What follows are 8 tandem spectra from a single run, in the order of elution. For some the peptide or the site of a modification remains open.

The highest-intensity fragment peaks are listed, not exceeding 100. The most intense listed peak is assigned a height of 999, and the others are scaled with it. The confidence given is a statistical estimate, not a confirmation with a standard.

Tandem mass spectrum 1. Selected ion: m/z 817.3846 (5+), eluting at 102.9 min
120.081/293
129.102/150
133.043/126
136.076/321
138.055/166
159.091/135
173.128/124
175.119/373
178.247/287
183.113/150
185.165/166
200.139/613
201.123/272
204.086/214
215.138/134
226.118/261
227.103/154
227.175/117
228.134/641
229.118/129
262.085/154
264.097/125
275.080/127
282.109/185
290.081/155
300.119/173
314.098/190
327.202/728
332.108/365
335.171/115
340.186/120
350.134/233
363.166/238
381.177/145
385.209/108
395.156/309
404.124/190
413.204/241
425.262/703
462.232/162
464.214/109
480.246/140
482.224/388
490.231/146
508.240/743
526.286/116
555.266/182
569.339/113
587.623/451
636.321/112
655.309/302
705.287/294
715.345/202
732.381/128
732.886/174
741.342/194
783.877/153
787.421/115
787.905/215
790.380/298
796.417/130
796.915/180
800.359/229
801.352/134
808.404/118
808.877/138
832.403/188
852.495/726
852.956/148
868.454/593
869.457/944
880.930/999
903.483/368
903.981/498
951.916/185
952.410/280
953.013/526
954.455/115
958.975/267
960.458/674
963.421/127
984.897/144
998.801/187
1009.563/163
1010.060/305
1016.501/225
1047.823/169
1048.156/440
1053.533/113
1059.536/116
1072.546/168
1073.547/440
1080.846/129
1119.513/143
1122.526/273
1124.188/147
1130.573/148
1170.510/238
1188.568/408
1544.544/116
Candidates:
1. NLVINC[Carbamidomethyl]EVFDPQEHENIN[Deamidated]GVPPHLGHPFHWGGHER (uncertain)
2. NLVINC[Carbamidomethyl]EVFDPQEHEN[Deamidated]INGVPPHLGHPFHWGGHER (outside chance)
3. NLVIN[Deamidated]C[Carbamidomethyl]EVFDPQEHENINGVPPHLGHPFHWGGHER (outside chance)
Localization is not certain.
Peak assignments, taking the likeliest candidate: 120.081 -> immonium F; 133.043 -> immonium C(cam); 159.091 -> immonium W; 175.119 -> y1; 200.139 -> a2; 228.134 -> b2; 327.202 -> b3; 385.209 -> int. IN[Deamidated]GV; 404.124 -> int. NC[Carbamidomethyl]E; 555.266 -> y5; 587.623 -> y15+++; 715.345 -> y12++; 741.342 -> y6; 783.877 -> y13++; 832.403 -> y14++; 880.930 -> y15++; 958.975 -> y17++; 960.458 -> y25+++; 998.801 -> y26+++; 1047.823 -> y27+++; 1048.156 -> y27+++ 13C; 1080.846 -> y28+++; 1122.526 -> y9

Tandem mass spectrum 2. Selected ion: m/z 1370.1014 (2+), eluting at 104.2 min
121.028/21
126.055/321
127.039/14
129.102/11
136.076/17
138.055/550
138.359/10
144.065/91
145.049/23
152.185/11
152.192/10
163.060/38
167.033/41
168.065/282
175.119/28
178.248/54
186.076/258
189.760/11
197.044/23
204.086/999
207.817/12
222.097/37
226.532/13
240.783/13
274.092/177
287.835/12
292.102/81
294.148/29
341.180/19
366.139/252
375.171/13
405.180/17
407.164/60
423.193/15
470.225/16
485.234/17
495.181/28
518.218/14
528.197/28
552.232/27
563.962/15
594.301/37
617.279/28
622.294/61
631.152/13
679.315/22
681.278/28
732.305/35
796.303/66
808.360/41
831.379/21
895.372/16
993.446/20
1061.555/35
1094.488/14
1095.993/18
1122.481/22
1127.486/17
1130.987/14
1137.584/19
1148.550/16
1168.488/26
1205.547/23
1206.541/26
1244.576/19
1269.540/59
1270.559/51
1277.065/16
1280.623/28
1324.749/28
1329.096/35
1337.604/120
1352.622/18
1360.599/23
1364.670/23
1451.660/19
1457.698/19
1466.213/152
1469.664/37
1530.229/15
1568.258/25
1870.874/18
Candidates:
1. ADVQAHGEGQEFSITC[Carbamidomethyl]LVDEEEM[Oxidation]K at M+1 (probable)
Chemical formula: C113H176N30O45S2
Calculated mass: 2737.1847 Da
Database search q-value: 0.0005
Protein match: Inter-alpha-trypsin inhibitor heavy chain H1 (ITIH1, P19827)
Order not fixed by the main ion series: A1-A5, G9-Q10, S13-I14, C16-L17, M23-K24
Peak assignments: 129.102 -> y1-H2O; 294.148 -> y2; 405.180 -> y3-H2O; 423.193 -> y3; 485.234 -> b5; 552.232 -> y4; 594.301 -> a6; 617.279 -> y5-CH4SO; 622.294 -> b6; 679.315 -> b7; 681.278 -> y5; 732.305 -> y6-CH4SO; 796.303 -> y6; 808.360 -> b8; 831.379 -> y7-CH4SO; 895.372 -> y7; 993.446 -> b10; 1094.488 -> a11; 1122.481 -> b11; 1127.486 -> y19++; 1168.488 -> y9; 1269.540 -> b12; 1337.604 -> parent-CH4SO++; 1360.599 -> parent-H2O++; 1451.660 -> b14-H2O; 1469.664 -> b14

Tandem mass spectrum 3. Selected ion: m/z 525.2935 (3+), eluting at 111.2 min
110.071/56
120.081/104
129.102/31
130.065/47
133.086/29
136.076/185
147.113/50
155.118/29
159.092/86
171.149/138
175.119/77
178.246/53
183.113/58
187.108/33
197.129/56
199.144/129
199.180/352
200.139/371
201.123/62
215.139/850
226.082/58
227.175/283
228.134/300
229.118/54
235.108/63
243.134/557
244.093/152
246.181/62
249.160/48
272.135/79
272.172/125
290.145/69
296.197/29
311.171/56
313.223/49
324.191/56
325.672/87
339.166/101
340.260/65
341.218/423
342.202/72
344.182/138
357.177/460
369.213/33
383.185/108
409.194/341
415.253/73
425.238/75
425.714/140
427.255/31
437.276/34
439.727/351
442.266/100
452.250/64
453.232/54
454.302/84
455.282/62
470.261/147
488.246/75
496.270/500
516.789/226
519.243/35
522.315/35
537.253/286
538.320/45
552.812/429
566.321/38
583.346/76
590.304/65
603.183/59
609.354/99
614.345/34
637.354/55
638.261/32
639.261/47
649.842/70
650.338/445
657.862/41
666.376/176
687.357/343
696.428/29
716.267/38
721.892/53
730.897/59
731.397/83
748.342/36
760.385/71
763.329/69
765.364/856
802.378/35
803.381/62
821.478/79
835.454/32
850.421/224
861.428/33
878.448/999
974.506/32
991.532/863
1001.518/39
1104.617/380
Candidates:
1. LENLLLLDLQHN[Ammonia-loss]R (favoured)
Peak assignments: 110.071 -> immonium H; 175.119 -> y1; 199.180 -> int. LL-CO; 200.139 -> int. NL-CO; 201.123 -> int. LD-CO; 215.139 -> a2; 226.082 -> int. EN-H2O; 227.175 -> int. LL; 228.134 -> int. NL; 229.118 -> int. LD; 243.134 -> b2; 244.093 -> int. EN; 272.135 -> y2; 325.672 -> y5++; 339.166 -> b3-H2O; 340.260 -> int. LLL; 341.218 -> int. NLL; 342.202 -> int. LLD; 357.177 -> b3; 383.185 -> y6++; 409.194 -> y3; 439.727 -> y7++; 442.266 -> a4; 452.250 -> b4-H2O; 453.232 -> b4-NH3; 454.302 -> int. NLLL; 470.261 -> b4; 496.270 -> y8++; 519.243 -> y4-H2O; 537.253 -> y4; 552.812 -> y9++; 566.321 -> b5-NH3; 583.346 -> b5; 609.354 -> y10++; 650.338 -> y5; 657.862 -> y11-NH3++; 666.376 -> y11++; 696.428 -> b6; 721.892 -> y12-H2O++; 730.897 -> y12++; 731.397 -> y12++ 13C; 748.342 -> y6-NH3; 765.364 -> y6; 861.428 -> y7-NH3; 878.448 -> y7; 974.506 -> y8-NH3; 991.532 -> y8; 1104.617 -> y9

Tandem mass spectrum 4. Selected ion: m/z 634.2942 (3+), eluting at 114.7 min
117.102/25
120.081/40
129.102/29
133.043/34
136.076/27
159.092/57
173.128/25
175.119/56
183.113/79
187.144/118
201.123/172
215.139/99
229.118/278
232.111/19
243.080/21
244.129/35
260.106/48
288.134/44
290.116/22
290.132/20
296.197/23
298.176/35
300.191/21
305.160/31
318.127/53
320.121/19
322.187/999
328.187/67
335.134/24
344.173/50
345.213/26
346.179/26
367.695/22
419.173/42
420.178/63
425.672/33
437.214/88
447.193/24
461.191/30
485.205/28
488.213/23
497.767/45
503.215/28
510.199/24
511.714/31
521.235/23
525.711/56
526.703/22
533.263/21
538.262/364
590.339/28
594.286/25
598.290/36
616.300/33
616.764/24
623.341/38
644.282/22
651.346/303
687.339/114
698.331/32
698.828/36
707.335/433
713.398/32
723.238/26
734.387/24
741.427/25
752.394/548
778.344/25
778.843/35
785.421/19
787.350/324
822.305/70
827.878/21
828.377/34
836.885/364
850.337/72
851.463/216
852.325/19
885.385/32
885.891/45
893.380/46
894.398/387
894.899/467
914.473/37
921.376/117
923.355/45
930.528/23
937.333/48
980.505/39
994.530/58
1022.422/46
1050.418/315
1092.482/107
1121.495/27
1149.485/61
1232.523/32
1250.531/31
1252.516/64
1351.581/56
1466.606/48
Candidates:
1. IDVC[Carbamidomethyl]PENAEVTLTDFR plus a sodium ion in place of a proton (+21.982 Da), site not determined (probable)
Peak assignments: 120.081 -> immonium F; 133.043 -> immonium C(cam); 175.119 -> y1; 187.144 -> int. TL-CO; 201.123 -> a2; 215.139 -> int. TL; 229.118 -> b2; 232.111 -> int. VC[Carbamidomethyl]-CO; 260.106 -> int. VC[Carbamidomethyl]; 300.191 -> a3; 305.160 -> y2-NH3; 322.187 -> y2; 328.187 -> b3; 367.695 -> y6-H2O++; 437.214 -> y3; 488.213 -> b4; 521.235 -> y4-NH3; 538.262 -> y4; 651.346 -> y5; 698.331 -> y12-H2O++; 698.828 -> y12-NH3++; 707.335 -> y12++; 734.387 -> y6-H2O; 752.394 -> y6; 778.344 -> y13-H2O++; 778.843 -> y13-NH3++; 787.350 -> y13++; 827.878 -> y14-H2O++; 828.377 -> y14-NH3++; 836.885 -> y14++; 850.337 -> b7; 851.463 -> y7; 885.385 -> y15-H2O++; 885.891 -> y15-NH3++; 893.380 -> a8; 894.398 -> y15++; 894.899 -> y15++ 13C; 921.376 -> b8; 980.505 -> y8; 1022.422 -> a9; 1050.418 -> b9; 1121.495 -> a10; 1149.485 -> b10; 1232.523 -> b11-H2O; 1250.531 -> b11

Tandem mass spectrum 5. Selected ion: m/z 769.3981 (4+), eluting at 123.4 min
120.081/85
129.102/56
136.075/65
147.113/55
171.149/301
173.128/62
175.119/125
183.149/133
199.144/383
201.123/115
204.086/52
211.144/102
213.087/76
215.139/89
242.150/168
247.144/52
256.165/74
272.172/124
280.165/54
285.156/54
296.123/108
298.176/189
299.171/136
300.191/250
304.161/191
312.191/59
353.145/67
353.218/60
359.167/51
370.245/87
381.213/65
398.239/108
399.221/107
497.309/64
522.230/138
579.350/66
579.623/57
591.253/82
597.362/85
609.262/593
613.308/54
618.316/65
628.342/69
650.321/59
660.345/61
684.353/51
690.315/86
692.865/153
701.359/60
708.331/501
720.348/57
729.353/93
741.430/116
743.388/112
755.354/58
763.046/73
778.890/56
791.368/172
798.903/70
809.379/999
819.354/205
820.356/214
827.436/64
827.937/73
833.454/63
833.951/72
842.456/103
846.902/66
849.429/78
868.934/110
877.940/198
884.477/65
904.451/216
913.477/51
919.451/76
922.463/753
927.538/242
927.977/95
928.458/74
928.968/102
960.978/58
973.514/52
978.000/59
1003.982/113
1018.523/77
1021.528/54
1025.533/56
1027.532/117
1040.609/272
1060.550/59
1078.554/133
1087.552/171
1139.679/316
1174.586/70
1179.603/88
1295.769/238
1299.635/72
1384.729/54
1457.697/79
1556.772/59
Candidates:
1. VVTPLSPPTNLHLEANPDTGVLTVSW[Dioxidation]ER (probable)
Chemical formula: C136H216N36O45
Calculated mass: 3073.5720 Da
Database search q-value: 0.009
Protein match: Fibronectin (FN1, P02751)
Order not fixed by the main ion series: P4-S6, P7-N16, P17-D18
Peak assignments: 171.149 -> a2; 173.128 -> int. VT-CO; 175.119 -> y1; 183.149 -> int. PL-CO; 199.144 -> b2; 201.123 -> int. VT; 211.144 -> int. PL; 213.087 -> int. PD; 215.139 -> int. LT; 280.165 -> int. VTP-H2O; 298.176 -> int. VTP; 300.191 -> b3; 304.161 -> y2; 312.191 -> int. TPL; 399.221 -> int. TPLS; 522.230 -> y3; 579.350 -> b6-H2O; 591.253 -> y4-H2O; 597.362 -> b6; 609.262 -> y4; 660.345 -> int. PPTNLH; 690.315 -> y5-H2O; 708.331 -> y5; 791.368 -> y6-H2O; 809.379 -> y6; 833.454 -> b16-H2O++; 833.951 -> b16-NH3++; 842.456 -> b16++; 904.451 -> y7-H2O; 922.463 -> y7; 1018.523 -> b20-H2O++; 1021.528 -> y8; 1025.533 -> parent+++; 1027.532 -> b20++; 1060.550 -> y9-H2O; 1078.554 -> y9; 1179.603 -> y10

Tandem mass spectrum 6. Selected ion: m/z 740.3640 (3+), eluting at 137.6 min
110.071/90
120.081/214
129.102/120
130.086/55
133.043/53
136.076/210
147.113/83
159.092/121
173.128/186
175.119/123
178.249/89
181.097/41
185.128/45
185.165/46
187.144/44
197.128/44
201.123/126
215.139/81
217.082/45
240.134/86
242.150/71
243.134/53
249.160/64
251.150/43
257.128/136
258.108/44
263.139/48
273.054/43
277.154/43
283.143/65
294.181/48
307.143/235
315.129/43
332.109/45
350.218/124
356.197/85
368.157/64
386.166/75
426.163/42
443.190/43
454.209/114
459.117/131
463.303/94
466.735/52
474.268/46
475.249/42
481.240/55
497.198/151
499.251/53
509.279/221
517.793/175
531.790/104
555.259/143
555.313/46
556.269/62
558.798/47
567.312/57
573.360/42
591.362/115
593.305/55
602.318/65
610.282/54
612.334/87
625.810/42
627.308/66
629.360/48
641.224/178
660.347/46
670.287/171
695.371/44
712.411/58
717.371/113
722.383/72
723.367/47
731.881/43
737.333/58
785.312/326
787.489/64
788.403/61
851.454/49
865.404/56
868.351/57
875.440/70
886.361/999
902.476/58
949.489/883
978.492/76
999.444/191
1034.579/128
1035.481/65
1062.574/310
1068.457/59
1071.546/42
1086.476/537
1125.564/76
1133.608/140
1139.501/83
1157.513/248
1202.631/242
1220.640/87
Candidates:
1. VIHLQFNN[Ammonia-loss]IASITDDTFC[Carbamidomethyl]K (outside chance)
2. VIHLQFN[Ammonia-loss]NIASITDDTFC[Carbamidomethyl]K (outside chance)
Localization is not certain.
Peak assignments, taking the likeliest candidate: 110.071 -> immonium H; 120.081 -> immonium F; 129.102 -> y1-H2O; 130.086 -> y1-NH3; 133.043 -> immonium C(cam); 147.113 -> y1; 173.128 -> int. SI-CO; 185.128 -> int. IA; 185.165 -> a2; 187.144 -> int. IT-CO; 197.128 -> int. IT-H2O; 201.123 -> int. SI; 215.139 -> int. IT; 217.082 -> int. TD; 242.150 -> int. LQ; 251.150 -> int. IH; 307.143 -> y2; 332.109 -> int. TDD; 350.218 -> b3; 454.209 -> y3; 463.303 -> b4; 466.735 -> b8-NH3++; 475.249 -> b8++; 531.790 -> b9++; 555.259 -> y4; 558.798 -> b10-NH3++; 567.312 -> b10++; 591.362 -> b5; 670.287 -> y5; 785.312 -> y6; 868.351 -> y7-H2O; 886.361 -> y7; 949.489 -> b8; 999.444 -> y8; 1034.579 -> a9; 1062.574 -> b9; 1068.457 -> y9-H2O; 1086.476 -> y9; 1133.608 -> b10; 1139.501 -> y10-H2O; 1157.513 -> y10; 1202.631 -> b11-H2O; 1220.640 -> b11

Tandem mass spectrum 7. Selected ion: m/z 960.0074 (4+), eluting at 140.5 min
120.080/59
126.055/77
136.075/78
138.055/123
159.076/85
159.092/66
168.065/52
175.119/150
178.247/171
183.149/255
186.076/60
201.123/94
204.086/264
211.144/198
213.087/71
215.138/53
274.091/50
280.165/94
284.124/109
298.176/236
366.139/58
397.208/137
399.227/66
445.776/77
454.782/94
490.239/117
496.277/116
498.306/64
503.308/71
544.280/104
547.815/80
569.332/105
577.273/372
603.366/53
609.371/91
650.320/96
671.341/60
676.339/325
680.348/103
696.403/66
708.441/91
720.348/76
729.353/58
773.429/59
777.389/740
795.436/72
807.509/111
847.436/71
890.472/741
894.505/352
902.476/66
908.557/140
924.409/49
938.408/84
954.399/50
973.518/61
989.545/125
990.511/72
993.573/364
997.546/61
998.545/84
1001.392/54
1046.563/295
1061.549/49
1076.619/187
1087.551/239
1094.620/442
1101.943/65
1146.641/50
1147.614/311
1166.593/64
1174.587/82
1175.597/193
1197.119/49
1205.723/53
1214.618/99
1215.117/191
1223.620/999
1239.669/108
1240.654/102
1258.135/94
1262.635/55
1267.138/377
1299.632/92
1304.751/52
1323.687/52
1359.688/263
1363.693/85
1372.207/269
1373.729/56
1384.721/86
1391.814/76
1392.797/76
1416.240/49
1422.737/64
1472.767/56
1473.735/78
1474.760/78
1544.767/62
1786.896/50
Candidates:
1. DAPIVNK[Carbamidomethyl]VVTPLSPPTNLHLEANPDTGVLTVSWER (favoured)
Peak assignments: 159.076 -> a2; 159.092 -> immonium W; 175.119 -> y1; 183.149 -> int. PI-CO; 201.123 -> int. VT; 211.144 -> int. PI; 213.087 -> int. PD; 215.138 -> int. LT; 280.165 -> int. VTP-H2O; 284.124 -> b3; 298.176 -> int. VTP; 397.208 -> b4; 399.227 -> int. TPLS; 490.239 -> y3; 496.277 -> b5; 498.306 -> int. VNK[Carbamidomethyl]V; 547.815 -> b10++; 577.273 -> y4; 609.371 -> int. PIVNK[Carbamidomethyl]; 671.341 -> y12-H2O++; 676.339 -> y5; 680.348 -> y12++; 696.403 -> b13++; 708.441 -> int. PIVNK[Carbamidomethyl]V; 777.389 -> y6; 795.436 -> b7; 890.472 -> y7; 894.505 -> b8; 989.545 -> y8; 993.573 -> b9; 1046.563 -> y9; 1076.619 -> b10-H2O; 1094.620 -> b10; 1147.614 -> y10; 1214.618 -> y22-H2O++; 1215.117 -> y22-NH3++; 1223.620 -> y22++; 1239.669 -> b23++; 1258.135 -> y23-H2O++; 1262.635 -> y11; 1267.138 -> y23++; 1304.751 -> b12; 1323.687 -> y24++; 1359.688 -> y12; 1363.693 -> y25-NH3++; 1372.207 -> y25++; 1416.240 -> b27-NH3++; 1422.737 -> y26++; 1473.735 -> y13; 1544.767 -> y14; 1786.896 -> y16

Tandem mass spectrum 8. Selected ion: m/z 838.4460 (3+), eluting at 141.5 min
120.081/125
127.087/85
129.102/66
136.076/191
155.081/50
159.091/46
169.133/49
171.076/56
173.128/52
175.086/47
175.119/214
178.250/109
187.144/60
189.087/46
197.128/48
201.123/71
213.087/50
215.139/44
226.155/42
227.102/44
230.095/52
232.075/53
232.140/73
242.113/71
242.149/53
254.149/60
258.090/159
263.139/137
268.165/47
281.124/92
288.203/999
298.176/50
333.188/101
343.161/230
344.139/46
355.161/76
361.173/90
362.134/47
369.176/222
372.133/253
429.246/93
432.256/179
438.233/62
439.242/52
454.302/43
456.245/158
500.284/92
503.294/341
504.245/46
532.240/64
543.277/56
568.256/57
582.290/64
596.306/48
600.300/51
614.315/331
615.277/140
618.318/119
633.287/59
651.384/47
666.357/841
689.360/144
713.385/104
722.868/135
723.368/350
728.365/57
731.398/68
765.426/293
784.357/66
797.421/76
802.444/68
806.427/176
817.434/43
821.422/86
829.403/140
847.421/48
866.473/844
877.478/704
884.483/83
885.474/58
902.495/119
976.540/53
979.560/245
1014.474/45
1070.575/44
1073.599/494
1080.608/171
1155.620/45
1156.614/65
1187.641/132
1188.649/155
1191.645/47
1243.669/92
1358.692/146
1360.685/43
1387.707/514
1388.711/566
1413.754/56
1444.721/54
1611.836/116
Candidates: not identified

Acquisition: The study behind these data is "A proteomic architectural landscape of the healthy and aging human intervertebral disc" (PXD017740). The sample was sourced from Homo sapiens. Recorded for this sample: material: intervertebral disc; extract: 4M guanidine hydrochloride extract, tryptic peptides; fraction: high pH reversed-phase fraction 2. Proteolysis was carried out with trypsin. Instrument used: Orbitrap Fusion Lumos. Fragmentation used: HCD.